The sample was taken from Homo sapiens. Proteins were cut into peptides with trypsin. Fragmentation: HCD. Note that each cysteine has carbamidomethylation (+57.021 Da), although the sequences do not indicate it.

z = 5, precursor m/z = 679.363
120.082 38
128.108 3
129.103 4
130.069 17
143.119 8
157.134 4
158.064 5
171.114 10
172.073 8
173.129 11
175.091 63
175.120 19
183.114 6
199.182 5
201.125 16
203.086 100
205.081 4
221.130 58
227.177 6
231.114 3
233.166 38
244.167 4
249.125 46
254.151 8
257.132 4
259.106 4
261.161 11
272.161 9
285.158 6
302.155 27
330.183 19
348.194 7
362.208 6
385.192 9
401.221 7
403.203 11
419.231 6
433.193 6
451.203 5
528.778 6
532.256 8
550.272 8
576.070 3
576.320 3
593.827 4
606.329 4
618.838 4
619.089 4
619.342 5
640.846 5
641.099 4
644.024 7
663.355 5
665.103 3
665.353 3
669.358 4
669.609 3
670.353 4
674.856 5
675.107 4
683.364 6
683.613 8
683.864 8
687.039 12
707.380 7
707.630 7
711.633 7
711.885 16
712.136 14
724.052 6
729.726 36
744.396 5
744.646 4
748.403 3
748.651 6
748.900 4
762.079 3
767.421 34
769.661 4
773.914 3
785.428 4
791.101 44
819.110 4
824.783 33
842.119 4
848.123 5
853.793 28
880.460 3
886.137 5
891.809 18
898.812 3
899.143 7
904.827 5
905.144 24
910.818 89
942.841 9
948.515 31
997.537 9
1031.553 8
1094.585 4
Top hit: MAVTFIGNSTAIQELFKRISEQFTAMFRR
How sure: very high, 99%
Protein match: Tubulin beta chain (TUBB, P07437)
Protein's organism: Homo sapiens
Measured neutral mass: 3391.779 Da
Order not fixed by the main ion series: M1-A2, F16-E21, Q22-T24, A25-R28
Ions assigned: immonium F at 120.082; int AV-CO at 143.119; int AV at 171.114; int GN at 172.073; int VT-CO at 173.129; a2 at 175.091; y1 at 175.120; int VT-H2O at 183.114; int VT at 201.125; b2 at 203.086; int TF-CO at 221.130; int TF-H2O at 231.114; int FI-CO at 233.166; int TF at 249.125; int AVT-H2O at 254.151; int GNS at 259.106; int FI at 261.161; int AVT at 272.161; int IGN at 285.158; b3 at 302.155; int VTF-H2O at 330.183; int VTF at 348.194; int TFI at 362.208; b4-H2O at 385.192; b4 at 403.203; int AVTF at 419.231; int FTAM at 451.203; y8++ at 528.778; b5-H2O at 532.256; b5 at 550.272; y14+++ at 606.329; y15+++ at 644.024; b6 at 663.355; y16+++ at 687.039; y17+++ at 729.726; y18+++ at 767.421; y19+++ at 791.101; y20+++ at 824.783; y21+++ at 853.793; y22+++ at 891.809; b24+++ at 905.144; y23+++ at 910.818; y24+++ at 948.515; y25+++ at 997.537